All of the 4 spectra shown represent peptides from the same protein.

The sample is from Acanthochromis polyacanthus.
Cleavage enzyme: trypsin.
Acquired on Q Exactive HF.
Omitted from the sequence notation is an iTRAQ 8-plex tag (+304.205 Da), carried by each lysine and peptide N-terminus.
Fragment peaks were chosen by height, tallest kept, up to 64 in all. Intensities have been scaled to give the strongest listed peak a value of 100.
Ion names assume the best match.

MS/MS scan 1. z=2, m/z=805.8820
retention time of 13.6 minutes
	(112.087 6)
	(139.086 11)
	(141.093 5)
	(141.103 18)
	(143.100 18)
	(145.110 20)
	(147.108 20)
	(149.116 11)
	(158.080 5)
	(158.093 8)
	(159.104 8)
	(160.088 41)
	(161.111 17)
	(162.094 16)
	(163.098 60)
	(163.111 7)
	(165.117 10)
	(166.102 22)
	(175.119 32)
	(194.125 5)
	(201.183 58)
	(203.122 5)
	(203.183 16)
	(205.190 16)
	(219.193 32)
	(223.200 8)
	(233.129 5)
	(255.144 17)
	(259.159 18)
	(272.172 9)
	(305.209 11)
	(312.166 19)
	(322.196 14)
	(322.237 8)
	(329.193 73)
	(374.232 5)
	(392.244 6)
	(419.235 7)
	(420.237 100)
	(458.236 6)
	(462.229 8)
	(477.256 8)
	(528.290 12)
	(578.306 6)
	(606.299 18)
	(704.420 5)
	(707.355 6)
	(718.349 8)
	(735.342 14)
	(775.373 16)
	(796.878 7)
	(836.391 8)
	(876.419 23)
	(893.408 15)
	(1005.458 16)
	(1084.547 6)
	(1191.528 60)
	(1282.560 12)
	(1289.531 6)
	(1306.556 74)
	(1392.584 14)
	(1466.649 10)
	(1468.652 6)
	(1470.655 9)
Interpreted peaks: {"175.119": "y1", "272.172": "y2", "329.193": "y3", "458.236": "y4", "718.349": "y6", "775.373": "y7", "876.419": "y8", "1005.458": "y9", "1191.528": "y11", "420.237": "b1", "477.256": "b2", "606.299": "b3", "735.342": "b4", "836.391": "b5", "893.408": "b6", "1282.560": "b9", "158.093": "y1-NH3", "255.144": "y2-NH3", "312.166": "y3-NH3", "392.244": "a1", "578.306": "a3", "796.878": "prec-H2O^2", "112.087": "R-NH3 immonium", "305.209": "tag ion"}
Candidate: DGEETGPYEGPR
Confidence: secure

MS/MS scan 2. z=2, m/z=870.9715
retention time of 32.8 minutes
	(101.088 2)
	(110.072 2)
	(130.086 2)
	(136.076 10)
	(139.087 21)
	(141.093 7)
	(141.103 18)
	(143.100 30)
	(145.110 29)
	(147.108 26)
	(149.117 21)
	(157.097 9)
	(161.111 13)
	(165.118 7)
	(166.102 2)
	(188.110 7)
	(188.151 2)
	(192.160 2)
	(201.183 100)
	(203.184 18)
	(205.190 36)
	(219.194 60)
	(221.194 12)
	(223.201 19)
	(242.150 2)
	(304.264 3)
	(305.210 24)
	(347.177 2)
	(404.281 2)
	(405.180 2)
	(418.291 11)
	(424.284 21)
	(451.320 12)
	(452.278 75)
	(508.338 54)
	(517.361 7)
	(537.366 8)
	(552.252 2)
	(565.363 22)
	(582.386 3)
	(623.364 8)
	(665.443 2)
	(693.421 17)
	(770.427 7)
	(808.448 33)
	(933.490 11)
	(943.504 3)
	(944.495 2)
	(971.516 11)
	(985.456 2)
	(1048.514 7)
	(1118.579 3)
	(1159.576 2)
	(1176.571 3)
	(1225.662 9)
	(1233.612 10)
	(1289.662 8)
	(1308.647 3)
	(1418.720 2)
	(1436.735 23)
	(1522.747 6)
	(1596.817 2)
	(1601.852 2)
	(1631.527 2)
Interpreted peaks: {"451.320": "y1", "508.338": "y2", "623.364": "y3", "770.427": "y4", "933.490": "y5", "1048.514": "y6", "1176.571": "y7", "1289.662": "y8", "452.278": "b1", "565.363": "b2", "693.421": "b3", "808.448": "b4", "971.516": "b5", "1118.579": "b6", "1233.612": "b7", "424.284": "a1", "537.366": "a2", "136.076": "Y immonium", "305.210": "tag ion"}
Candidate: FLQDYFDGK
Confidence: secure

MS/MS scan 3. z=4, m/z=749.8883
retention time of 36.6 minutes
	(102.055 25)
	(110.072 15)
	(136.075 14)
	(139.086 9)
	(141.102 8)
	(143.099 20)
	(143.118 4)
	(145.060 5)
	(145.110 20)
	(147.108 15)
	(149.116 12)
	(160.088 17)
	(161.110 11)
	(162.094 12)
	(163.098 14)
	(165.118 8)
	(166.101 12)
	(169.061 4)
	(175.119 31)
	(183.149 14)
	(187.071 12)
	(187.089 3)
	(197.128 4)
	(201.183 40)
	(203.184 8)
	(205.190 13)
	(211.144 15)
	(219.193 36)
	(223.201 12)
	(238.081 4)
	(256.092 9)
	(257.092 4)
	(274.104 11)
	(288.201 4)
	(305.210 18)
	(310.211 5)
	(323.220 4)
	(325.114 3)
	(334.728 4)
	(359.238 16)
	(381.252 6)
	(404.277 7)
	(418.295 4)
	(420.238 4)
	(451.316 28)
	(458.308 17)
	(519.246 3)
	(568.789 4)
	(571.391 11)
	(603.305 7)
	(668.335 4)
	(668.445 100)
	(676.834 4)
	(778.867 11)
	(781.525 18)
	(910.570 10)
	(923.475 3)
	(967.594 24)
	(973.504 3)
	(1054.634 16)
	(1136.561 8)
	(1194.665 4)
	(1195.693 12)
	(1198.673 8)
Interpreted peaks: {"175.119": "y1", "288.201": "y2", "359.238": "y3", "458.308": "y4", "571.391": "y5", "668.445": "y6", "334.728": "y6^2", "781.525": "y7", "910.570": "y8", "967.594": "y9", "1054.634": "y10", "1198.673": "y12", "519.246": "b6^2", "1136.561": "b7", "568.789": "b7^2", "676.834": "b9^2", "778.867": "b11^2", "973.504": "b6-CH4SO", "603.305": "b8-H2O^2", "256.092": "internal EGS-H2O", "274.104": "internal EGS", "310.211": "internal PLV", "102.055": "E immonium", "110.072": "H immonium", "305.210": "tag ion"}
Candidate: M[Oxidation]VFSHDVSEFGLEGSSGELPLVAIR
Confidence: secure

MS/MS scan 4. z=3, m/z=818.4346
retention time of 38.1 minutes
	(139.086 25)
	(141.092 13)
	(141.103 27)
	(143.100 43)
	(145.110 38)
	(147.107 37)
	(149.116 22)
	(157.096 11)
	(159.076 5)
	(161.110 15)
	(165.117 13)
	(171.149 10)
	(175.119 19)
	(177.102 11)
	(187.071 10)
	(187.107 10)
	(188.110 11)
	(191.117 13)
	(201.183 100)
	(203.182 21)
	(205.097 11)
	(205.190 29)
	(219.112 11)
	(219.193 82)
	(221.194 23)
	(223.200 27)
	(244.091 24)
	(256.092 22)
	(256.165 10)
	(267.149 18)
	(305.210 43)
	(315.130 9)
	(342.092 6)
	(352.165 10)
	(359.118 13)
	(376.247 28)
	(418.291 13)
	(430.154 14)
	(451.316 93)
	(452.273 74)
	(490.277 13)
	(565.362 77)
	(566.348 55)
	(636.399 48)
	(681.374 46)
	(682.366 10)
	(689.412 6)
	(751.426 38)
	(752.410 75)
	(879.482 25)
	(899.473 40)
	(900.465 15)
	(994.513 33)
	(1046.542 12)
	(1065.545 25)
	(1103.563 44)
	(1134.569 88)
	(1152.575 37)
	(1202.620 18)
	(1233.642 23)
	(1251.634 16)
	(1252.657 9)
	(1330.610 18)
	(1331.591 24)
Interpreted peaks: {"451.316": "y1", "566.348": "y2", "681.374": "y3", "752.410": "y4", "899.473": "y5", "1046.542": "y6", "1103.563": "y7", "1202.620": "y8", "452.273": "b1", "565.362": "b2", "636.399": "b3", "751.426": "b4", "879.482": "b5", "994.513": "b6", "1065.545": "b7", "1152.575": "b8", "1251.634": "b9", "1134.569": "b8-H2O", "1233.642": "b9-H2O", "157.096": "internal VG", "159.076": "internal AS", "177.102": "internal GF-CO", "187.071": "internal AD", "187.107": "internal SV", "191.117": "internal FA-CO", "205.097": "internal GF", "219.112": "internal FA", "244.091": "internal DQ", "256.165": "internal VVG", "315.130": "internal ADQ", "352.165": "internal GFF", "359.118": "internal DQD", "430.154": "internal ADQD", "305.210": "tag ion"}
Candidate: FIADQDASVVGFFADDK
Confidence: secure

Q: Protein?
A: Protein disulfide-isomerase (A0A3Q1H9U4).

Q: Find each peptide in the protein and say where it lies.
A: DGEETGPYEGPR (89-100), FIADQDASVVGFFADDK (129-145), MVFSHDVSEFGLEGSSGELPLVAIR (286-310), FLQDYFDGK (333-341).

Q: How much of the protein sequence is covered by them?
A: The protein has 488 residues and they cover 63 of them (13%).